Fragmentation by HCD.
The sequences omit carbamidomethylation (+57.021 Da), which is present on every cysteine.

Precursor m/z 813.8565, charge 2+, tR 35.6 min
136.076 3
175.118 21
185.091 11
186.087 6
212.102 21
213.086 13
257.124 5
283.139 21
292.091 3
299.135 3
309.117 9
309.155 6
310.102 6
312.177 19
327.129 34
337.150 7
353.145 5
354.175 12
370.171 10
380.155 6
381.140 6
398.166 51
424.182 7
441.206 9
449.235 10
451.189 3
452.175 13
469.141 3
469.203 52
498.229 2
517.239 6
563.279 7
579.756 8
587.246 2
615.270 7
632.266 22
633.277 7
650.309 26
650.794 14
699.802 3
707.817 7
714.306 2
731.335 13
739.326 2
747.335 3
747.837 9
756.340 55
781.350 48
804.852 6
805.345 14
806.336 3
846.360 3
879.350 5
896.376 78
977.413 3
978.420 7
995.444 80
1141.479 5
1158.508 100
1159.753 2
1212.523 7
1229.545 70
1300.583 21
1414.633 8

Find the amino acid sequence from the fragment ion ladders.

Neutral precursor mass: 1625.698 Da, from m/z 813.8565 at charge 2+.

y ladder, read from the C-terminal end, beginning with water plus a proton (19.018):
y1 175.118: +156.100 = R
y2 312.177: +137.059 = H
y3 449.235: +137.058 = H
y4 563.279: +114.044 = N
y5 650.309: +87.030 = S
y6 781.350: +131.041 = M
y7 896.376: +115.026 = perhaps D
y8 995.444: +99.068 = V
y9 1158.508: +163.064 = Y
y10 1229.545: +71.037 = A
y11 1300.583: +71.038 = A
y12 1414.633: +114.050 = N
Remaining mass between the last y ion and MH+: 212.07 = a gap that may be D + P (this step gives no order)

Starting from a proton (1.007), the b series reads from the N-terminus:
b2 213.086: +212.079 = a gap that may be D + P (this step gives no order)
b3 327.129: +114.043 = N
b4 398.166: +71.037 = A
b5 469.203: +71.037 = A
b6 632.266: +163.063 = Y
b7 731.335: +99.069 = V
b8 846.360: +115.025 = perhaps D

Combined: <gap 212.079>NAAYV<gap 115.025>MSNHHR. These steps give only the mass of each gap.

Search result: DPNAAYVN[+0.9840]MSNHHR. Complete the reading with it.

212.079 = DP (calculated 212.080)
115.025 = N[+0.9840] (calculated 115.027)
Calculated mass 1625.700 Da; observed 1625.698 Da.

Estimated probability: 99%
Interpreted peaks: y1 175.118 | y2 312.177 | y3 449.235 | y4 563.279 | y5 650.309 | y6 781.350 | y7 896.376 | y8 995.444 | y8(2+) 498.229 | y9 1158.508 | y9(2+) 579.756 | y10 1229.545 | y10(2+) 615.270 | y11 1300.583 | y11(2+) 650.794 | y12 1414.633 | y12(2+) 707.817 | y13(2+) 756.340 | b2 213.086 | b3 327.129 | b4 398.166 | b5 469.203 | b6 632.266 | b7 731.335 | b8 846.360 | y5-NH3 633.277 | y7-NH3 879.350 | y8-NH3 978.420 | y9-NH3 1141.479 | y10-NH3 1212.523 | y13-H2O(2+) 747.335 | b3-H2O 309.117 | b3-NH3 310.102 | b4-H2O 380.155 | b4-NH3 381.140 | b5-H2O 451.189 | b5-NH3 452.175 | b7-NH3 714.306 | a2 185.091 | a3 299.135 | a4 370.171 | a5 441.206 | prec-H2O(2+) 804.852 | prec-NH3(2+) 805.345 | int NA 186.087 | int PN 212.102 | int NAA 257.124 | int PNA 283.139 | int PNAA 354.175 | int PNAAY 517.239 | imm Y 136.076